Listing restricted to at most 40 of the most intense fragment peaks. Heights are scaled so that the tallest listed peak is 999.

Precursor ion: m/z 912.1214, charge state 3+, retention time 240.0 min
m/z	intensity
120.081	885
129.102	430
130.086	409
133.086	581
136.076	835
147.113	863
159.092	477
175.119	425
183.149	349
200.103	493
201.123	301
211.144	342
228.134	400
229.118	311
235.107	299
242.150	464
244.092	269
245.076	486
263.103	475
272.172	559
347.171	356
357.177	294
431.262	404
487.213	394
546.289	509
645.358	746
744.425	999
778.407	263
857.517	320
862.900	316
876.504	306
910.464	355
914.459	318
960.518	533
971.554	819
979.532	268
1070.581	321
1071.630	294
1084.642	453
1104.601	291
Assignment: QYYEM[+15.9949]LYNTADELLNLVVDQGVK
Chance of being right: 0.90
Mods: oxidation on M5
Elemental formula: C122H188N28O41S
Calculated mass: 2733.3207 Da
Mass error: +7.9 ppm
Intensity explained: 37%
Backbone bonds with an ion: 8 of 22
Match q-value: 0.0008
Organism: Homo sapiens
Precursor neutral mass: 2733.342 Da
Order not shown by the fragments: Q1-L13, Q20-V22
Fragment matches: {"129.102": "y1-H2O", "130.086": "y1-NH3", "136.076": "immonium Y", "147.113": "y1", "431.262": "y4", "546.289": "y5", "645.358": "y6", "744.425": "y7", "857.517": "y8", "971.554": "y9", "1084.642": "y10"}

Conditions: Origin (species): Homo sapiens. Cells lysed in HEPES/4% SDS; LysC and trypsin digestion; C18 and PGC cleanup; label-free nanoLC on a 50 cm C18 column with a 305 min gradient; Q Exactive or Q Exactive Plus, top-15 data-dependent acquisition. Experimental condition: strain: SUM159; material: cancer cells; resistance: MZ1-resistant; extract: total proteome. Digestion of the proteins employed trypsin. The method of fragmentation was HCD.